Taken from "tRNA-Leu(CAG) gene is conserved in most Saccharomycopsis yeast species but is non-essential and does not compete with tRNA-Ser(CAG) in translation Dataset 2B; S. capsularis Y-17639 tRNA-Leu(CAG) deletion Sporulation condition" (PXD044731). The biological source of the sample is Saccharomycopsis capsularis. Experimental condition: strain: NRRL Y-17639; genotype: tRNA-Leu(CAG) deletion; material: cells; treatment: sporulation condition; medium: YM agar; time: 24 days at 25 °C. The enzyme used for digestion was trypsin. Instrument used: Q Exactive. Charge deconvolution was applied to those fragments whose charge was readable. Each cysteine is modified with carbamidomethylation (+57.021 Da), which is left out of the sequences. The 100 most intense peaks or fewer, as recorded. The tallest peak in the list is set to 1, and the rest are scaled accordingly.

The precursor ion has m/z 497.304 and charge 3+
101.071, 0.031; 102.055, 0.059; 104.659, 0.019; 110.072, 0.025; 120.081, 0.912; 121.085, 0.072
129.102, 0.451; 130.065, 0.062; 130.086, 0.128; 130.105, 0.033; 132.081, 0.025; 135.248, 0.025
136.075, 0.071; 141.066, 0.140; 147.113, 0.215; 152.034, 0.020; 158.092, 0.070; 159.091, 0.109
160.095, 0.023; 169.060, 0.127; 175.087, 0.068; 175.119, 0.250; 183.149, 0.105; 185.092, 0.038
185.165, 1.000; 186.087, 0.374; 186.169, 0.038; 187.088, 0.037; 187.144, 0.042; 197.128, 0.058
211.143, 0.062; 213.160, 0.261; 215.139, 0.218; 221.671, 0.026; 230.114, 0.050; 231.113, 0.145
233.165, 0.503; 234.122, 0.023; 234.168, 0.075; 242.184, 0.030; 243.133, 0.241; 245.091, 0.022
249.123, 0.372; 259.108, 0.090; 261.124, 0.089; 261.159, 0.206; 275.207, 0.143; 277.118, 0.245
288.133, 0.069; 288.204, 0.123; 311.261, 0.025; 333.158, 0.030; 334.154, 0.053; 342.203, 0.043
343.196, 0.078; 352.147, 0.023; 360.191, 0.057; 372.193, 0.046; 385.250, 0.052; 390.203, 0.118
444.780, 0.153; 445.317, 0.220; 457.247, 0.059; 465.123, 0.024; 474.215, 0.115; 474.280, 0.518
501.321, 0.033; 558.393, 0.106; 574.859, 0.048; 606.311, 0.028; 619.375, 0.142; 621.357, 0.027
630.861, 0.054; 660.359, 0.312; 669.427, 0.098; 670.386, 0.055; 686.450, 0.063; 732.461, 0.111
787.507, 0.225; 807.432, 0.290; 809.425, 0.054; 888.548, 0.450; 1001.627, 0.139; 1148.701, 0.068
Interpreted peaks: 101.071 (imm(Q)); 102.055 (imm(E)); 120.081 (imm(F)); 121.085 (imm(F) M+1); 129.102 (y1-H2O); 130.086 (y1-NH3); 130.105 (y1-H2O M+1); 147.113 (y1); 185.165 (a2); 186.169 (a2 M+1); 213.160 (b2); 275.207 (y2); 342.203 (b3); 343.196 (TQL internal); 372.193 (LEF-H2O internal); 385.250 (y7-H2O²⁺); 390.203 (LEF internal); 444.780 (y8²⁺); 445.317 (y4); 501.321 (y9²⁺); 558.393 (y5); 574.859 (y10²⁺); 630.861 (y11-NH3²⁺); 669.427 (y6-NH3); 686.450 (y6); 787.507 (y7); 888.548 (y8); 1001.627 (y9); 1148.701 (y10)
Candidate sequences:
#1 VLEFLTTQLGLKK: 0.99
Calculated monoisotopic mass: 1488.8916 Da
Share of listed intensity explained: 46%
Bond coverage: 10 of 12
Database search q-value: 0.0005
Source protein: Translation initiation factor eIF1 (DASC09_053930, A0AAV5QVD0)
Protein positions: 89-101
Neutral mass: 1488.890 Da
Stretches of unproven order: V1-L2, G10-L11